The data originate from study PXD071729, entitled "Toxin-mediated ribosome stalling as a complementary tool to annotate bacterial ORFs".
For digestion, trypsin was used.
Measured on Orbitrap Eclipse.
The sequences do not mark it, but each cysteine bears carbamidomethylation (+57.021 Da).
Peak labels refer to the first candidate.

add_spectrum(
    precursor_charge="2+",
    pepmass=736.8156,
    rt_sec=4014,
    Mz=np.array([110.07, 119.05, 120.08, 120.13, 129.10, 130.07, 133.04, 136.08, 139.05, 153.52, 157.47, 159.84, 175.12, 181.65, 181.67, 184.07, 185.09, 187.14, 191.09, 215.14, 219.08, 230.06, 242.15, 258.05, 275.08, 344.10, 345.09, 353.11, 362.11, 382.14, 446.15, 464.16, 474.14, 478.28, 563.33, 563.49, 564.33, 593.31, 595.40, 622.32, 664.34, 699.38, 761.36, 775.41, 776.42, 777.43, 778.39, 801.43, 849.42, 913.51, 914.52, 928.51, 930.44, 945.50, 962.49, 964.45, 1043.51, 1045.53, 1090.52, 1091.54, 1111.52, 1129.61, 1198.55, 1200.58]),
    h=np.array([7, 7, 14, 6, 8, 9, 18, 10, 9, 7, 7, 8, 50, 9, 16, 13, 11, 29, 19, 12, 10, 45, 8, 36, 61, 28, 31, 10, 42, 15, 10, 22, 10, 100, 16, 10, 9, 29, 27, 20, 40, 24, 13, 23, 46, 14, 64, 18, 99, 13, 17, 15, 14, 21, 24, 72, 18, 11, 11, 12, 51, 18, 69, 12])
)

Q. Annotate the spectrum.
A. 175.12 [y1], 478.28 [y4], 593.31 [y5], 664.34 [y6], 778.39 [y7], 849.42 [y8], 964.45 [y9], 1111.52 [y10], 1198.55 [y11], 275.08 [b2], 362.11 [b3], 761.36 [y7-NH3], 258.05 [b2-NH3], 344.10 [b3-H2O], 345.09 [b3-NH3], 133.04 [a1], 120.08 [Imm-F]

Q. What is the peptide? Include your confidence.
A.
* CNSFDANADGFVR: 99%

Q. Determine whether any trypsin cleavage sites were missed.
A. No site was missed.

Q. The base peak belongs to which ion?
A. The identity of the m/z 478.28 peak is y4: the last 4 residues (GFVR), charge 1+.

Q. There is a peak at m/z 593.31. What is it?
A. That's y5 at m/z 593.31, in other words the last 5 residues (DGFVR), charge 1+.